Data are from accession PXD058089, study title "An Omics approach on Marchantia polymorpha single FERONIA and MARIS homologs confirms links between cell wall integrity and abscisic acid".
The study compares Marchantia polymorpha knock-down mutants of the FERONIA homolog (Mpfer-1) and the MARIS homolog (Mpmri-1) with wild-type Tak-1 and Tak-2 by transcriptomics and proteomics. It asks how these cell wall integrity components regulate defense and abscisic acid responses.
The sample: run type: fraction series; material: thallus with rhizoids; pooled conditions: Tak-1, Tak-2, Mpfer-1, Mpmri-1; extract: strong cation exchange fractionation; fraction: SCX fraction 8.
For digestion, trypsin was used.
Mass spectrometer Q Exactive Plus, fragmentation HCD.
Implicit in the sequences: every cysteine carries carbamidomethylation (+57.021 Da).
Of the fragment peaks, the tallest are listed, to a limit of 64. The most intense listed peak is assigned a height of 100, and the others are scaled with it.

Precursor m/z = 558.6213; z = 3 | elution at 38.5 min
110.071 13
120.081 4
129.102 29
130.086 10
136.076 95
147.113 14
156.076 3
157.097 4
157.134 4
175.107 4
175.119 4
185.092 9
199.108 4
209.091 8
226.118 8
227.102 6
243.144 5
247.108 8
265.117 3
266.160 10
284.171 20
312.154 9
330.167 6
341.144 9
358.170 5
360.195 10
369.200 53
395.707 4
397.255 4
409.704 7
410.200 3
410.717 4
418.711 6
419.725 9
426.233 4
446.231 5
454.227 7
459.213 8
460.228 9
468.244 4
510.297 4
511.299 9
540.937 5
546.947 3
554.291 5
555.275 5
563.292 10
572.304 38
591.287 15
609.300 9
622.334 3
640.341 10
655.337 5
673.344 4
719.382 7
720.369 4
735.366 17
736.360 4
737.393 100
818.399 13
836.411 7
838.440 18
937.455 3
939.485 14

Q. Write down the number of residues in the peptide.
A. It contains 14 residues.

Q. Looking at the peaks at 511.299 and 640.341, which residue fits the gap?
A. A residue mass of 129.043, that of glutamate (E), matches the observed gap of 129.042.

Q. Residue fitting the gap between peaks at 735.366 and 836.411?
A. The gap equals 101.045 and corresponds to threonine (T), which has a residue mass of 101.048.

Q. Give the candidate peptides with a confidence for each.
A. NKDTLYTTPENLHK 0.99

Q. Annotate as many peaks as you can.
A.
110.07 → imm H
129.10 → y1-H2O
130.09 → y1-NH3
136.08 → imm Y
147.11 → y1
199.11 → TP internal
209.09 → PE-H2O internal
226.12 → b2-NH3
227.10 → PE internal
243.14 → b2
247.11 → YT-H2O internal
265.12 → YT internal
266.16 → y2-H2O
284.17 → y2
312.15 → DTL-H2O internal
330.17 → DTL internal
341.14 → b3-NH3
358.17 → b3
360.20 → y6-H2O 2+
369.20 → y6 2+
397.26 → y3
409.70 → b7-H2O 2+
410.20 → b7-NH3 2+
410.72 → y7-H2O 2+
418.71 → b7 2+
419.73 → y7 2+
454.23 → PENL internal
459.21 → b4
460.23 → b8-H2O 2+
511.30 → y4
554.29 → b5-H2O
555.28 → b5-NH3
572.30 → b5
591.29 → PENLH internal
622.33 → y5-H2O
640.34 → y5
719.38 → y6-H2O
720.37 → y6-NH3
735.37 → b6
737.39 → y6
818.40 → b7-H2O
836.41 → b7
838.44 → y7
937.46 → b8
939.49 → y8

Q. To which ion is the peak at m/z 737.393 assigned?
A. For m/z 737.393, the assignment is y6: the last 6 residues (PENLHK), charge 1+.

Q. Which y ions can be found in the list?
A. y1, y2, y3, y4, y5, y6, y7 and y8.